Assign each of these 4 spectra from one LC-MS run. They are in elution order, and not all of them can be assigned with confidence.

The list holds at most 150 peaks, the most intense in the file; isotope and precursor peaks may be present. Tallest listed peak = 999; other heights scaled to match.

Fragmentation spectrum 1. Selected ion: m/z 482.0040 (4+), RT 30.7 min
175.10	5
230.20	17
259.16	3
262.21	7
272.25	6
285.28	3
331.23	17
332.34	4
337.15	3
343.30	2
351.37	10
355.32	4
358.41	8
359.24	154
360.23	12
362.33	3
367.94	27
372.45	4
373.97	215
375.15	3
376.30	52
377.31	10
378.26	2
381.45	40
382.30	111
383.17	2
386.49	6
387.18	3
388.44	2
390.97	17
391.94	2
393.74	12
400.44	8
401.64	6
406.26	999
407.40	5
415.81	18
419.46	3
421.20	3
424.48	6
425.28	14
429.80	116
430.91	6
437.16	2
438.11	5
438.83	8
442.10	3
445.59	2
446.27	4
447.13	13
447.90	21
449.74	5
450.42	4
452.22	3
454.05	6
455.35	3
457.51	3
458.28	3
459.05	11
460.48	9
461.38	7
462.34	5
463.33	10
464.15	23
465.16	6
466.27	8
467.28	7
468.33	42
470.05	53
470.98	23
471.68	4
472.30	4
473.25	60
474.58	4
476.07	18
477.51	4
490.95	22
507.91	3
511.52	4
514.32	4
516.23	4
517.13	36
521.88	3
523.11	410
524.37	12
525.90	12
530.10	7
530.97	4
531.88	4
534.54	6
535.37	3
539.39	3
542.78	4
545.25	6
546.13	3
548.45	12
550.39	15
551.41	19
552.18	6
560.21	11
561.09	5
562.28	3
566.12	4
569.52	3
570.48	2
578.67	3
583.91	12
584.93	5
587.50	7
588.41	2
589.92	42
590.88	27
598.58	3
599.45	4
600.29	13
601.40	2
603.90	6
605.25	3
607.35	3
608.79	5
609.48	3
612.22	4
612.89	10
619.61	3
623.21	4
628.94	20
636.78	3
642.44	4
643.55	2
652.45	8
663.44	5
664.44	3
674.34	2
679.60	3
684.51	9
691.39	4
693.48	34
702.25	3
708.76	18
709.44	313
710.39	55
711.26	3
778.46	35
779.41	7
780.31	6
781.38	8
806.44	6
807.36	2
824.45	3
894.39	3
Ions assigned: 359.24 is b1, 360.23 is b1 isotope, 376.30 is y1, 377.31 is y1 isotope, 406.26 is b7 3+, 473.25 is b5 2+, 490.95 is y6 2+, 523.11 is y2 or y10 3+, 709.44 is y4, 710.39 is y4 isotope
Rank 1: [TMT6plex]-EWREDRN[Deamidated]GEFK[TMT6plex], probability 80% or something else, probability 20%

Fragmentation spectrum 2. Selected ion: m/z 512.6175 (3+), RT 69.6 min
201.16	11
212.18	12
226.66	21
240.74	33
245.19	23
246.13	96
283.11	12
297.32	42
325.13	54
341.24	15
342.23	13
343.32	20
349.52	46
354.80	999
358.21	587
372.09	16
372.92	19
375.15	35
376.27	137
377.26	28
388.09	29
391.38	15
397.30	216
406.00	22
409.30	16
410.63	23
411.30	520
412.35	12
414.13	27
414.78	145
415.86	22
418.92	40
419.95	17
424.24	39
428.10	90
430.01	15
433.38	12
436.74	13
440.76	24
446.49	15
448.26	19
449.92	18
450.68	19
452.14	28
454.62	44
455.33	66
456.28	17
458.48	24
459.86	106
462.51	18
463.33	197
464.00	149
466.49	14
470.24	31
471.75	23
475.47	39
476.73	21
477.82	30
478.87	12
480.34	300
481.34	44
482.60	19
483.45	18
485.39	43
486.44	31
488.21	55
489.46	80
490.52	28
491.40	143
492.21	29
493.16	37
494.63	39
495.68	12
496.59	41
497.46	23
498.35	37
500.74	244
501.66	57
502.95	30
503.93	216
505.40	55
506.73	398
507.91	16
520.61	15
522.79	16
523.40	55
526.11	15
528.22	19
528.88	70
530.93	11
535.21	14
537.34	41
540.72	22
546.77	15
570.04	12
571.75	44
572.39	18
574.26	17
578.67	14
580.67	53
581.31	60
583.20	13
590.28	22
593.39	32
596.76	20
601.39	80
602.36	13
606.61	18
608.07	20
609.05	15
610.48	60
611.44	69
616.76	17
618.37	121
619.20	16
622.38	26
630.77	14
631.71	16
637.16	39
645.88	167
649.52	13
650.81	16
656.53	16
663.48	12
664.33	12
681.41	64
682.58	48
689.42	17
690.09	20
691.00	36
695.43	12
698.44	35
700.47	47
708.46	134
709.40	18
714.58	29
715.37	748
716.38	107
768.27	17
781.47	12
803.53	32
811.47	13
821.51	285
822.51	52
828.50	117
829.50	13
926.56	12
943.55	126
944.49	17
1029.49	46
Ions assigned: 246.13 is y2, 343.32 is b1, 354.80 is b4 2+, 358.21 is y6 2+, 375.15 is y3, 411.30 is b5 2+, 414.78 is y7 2+, 459.86 is b6 2+, 463.33 is y8-H2O 2+ or b2-NH3, 480.34 is b2, 481.34 is b2 isotope, 506.73 is precursor-H2O 3+, 593.39 is b3, 618.37 is y5, 619.20 is y5 isotope, 645.88 is b9 2+, 708.46 is b4, 709.40 is b4 isotope, 715.37 is y6, 716.38 is y6 isotope, 821.51 is b5, 822.51 is b5 isotope, 828.50 is y7, 829.50 is y7 isotope, 943.55 is y8, 944.49 is y8 isotope
Rank 1: [TMT6plex]-IHIDLPNEQ[Deamidated]AR, probability 98%
PTMs: a TMT 6/10/11-plex tag on the N-terminus and deamidation on Q9
Residues whose order the peaks leave open: N7-E8, A10-R11

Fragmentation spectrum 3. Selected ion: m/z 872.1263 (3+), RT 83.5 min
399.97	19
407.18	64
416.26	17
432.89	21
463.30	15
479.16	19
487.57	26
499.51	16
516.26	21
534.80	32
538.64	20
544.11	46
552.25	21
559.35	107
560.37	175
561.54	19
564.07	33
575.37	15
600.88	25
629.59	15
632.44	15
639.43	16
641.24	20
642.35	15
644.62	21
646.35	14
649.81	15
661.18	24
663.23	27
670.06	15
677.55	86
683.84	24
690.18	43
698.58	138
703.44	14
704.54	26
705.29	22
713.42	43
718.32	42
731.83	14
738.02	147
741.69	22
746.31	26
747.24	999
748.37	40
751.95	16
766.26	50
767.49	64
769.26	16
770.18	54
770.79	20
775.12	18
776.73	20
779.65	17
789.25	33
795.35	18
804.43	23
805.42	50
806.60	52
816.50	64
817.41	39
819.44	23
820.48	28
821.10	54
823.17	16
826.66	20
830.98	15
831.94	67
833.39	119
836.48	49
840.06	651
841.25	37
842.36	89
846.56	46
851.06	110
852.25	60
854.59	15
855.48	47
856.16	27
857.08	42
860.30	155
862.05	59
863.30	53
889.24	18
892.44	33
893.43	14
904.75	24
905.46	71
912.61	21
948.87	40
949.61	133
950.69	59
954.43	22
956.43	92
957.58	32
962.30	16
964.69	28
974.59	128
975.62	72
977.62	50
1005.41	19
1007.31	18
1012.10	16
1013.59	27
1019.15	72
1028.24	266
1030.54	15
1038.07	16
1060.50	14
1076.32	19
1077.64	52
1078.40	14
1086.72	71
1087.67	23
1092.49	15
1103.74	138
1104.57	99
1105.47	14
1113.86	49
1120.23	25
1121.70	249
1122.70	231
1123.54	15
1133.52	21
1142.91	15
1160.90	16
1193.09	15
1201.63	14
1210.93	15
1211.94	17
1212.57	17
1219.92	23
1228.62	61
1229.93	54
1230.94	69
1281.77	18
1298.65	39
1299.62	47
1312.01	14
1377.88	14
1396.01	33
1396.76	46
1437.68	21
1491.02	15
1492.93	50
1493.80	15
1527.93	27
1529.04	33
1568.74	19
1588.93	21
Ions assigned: 559.35 is b3, 560.37 is y3, 561.54 is y3 isotope, 698.58 is y12 2+, 738.02 is y13-H2O 2+, 747.24 is y13 2+, 816.50 is b6, 817.41 is b6 isotope, 820.48 is y14 2+, 833.39 is b14 2+, 949.61 is y8, 950.69 is y8 isotope, 956.43 is y17 2+, 974.59 is b8, 975.62 is b8 isotope, 1028.24 is y19 2+, 1086.72 is y9, 1087.67 is y9 isotope, 1103.74 is b9-H2O, 1104.57 is b9-H2O isotope, 1121.70 is b9, 1298.65 is y11, 1492.93 is y13, 1493.80 is y13 isotope, 1527.93 is b13
Rank 1: [TMT6plex]-TLDSGIGTFPPPDHGSSGTPSK[TMT6plex] picked at isotope +1, probability 99%
PTMs: a TMT 6/10/11-plex tag on the N-terminus and a TMT 6/10/11-plex tag on K22
Residues whose order the peaks leave open: T1-D3, S4-G5, G7-T8, P12-D13, G15-T19, P20-K22

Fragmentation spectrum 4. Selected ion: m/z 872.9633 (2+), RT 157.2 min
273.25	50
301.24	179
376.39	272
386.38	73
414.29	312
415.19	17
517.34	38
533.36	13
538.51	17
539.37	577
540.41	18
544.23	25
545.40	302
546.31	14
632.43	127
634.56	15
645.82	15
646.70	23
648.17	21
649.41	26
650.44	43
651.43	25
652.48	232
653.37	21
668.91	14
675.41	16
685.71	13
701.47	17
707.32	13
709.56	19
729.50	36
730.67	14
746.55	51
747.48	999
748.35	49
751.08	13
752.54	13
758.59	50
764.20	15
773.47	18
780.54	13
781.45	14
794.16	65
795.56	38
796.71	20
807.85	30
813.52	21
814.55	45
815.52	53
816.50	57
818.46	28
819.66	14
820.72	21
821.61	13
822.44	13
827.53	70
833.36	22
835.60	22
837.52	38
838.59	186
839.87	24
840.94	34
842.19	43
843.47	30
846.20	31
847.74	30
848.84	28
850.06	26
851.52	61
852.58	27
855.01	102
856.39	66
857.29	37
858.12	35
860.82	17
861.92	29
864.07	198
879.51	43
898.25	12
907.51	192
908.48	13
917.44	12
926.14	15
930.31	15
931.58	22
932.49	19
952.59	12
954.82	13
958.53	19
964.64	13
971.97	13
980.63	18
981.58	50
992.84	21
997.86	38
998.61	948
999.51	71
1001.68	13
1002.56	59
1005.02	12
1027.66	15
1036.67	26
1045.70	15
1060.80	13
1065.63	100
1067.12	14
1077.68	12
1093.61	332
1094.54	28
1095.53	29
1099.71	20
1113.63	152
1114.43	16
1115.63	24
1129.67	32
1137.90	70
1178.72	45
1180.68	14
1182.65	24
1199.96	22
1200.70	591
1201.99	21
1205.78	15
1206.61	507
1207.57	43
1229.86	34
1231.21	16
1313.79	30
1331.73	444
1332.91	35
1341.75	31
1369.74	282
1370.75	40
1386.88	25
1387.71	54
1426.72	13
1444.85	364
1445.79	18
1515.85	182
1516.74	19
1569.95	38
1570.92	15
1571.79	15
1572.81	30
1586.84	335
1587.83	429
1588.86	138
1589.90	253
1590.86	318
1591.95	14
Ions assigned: 273.25 is a1, 301.24 is b1, 376.39 is y1, 386.38 is a2, 414.29 is b2, 415.19 is b2 isotope, 517.34 is a3, 539.37 is y2, 540.41 is y2 isotope, 545.40 is b3, 546.31 is b3 isotope, 632.43 is b4, 652.48 is y3, 653.37 is y3 isotope, 729.50 is b5-H2O, 730.67 is b5-H2O isotope, 747.48 is b5, 748.35 is b5 isotope, 838.59 is y4, 864.07 is precursor-H2O 2+, 879.51 is a6, 907.51 is b6, 908.48 is b6 isotope, 981.58 is y5-NH3, 998.61 is y5, 999.51 is y5 isotope, 1065.63 is a7, 1093.61 is b7, 1094.54 is b7 isotope, 1095.53 is y6-H2O, 1113.63 is y6, 1114.43 is y6 isotope, 1182.65 is y7-H2O, 1200.70 is y7, 1206.61 is b8, 1207.57 is b8 isotope, 1313.79 is y8-H2O, 1331.73 is y8, 1332.91 is y8 isotope, 1341.75 is a9, 1369.74 is b9, 1370.75 is b9 isotope, 1444.85 is y9, 1445.79 is y9 isotope
Rank 1: [TMT6plex]-ALMSDC[Carbamidomethyl]WIYK[TMT6plex], probability 99%
PTMs: a TMT 6/10/11-plex tag on the N-terminus, carbamidomethylation on C6 and a TMT 6/10/11-plex tag on K10
Residues whose order the peaks leave open: none

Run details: The sample was prepared from Homo sapiens. Sample details: run type: fraction series; strain: Jurkat; material: cells; health: T-cell acute lymphoblastic leukemia cell line; time: 4 hours; tmt channels: vehicle (DMSO) x3, ALV1 1 µM, ALV2 1 µM; fraction: 10. The proteins were cleaved with trypsin. Spectra were acquired by CID fragmentation; the instrument was Orbitrap Fusion Lumos. Fragment tolerance: 0.5 m/z.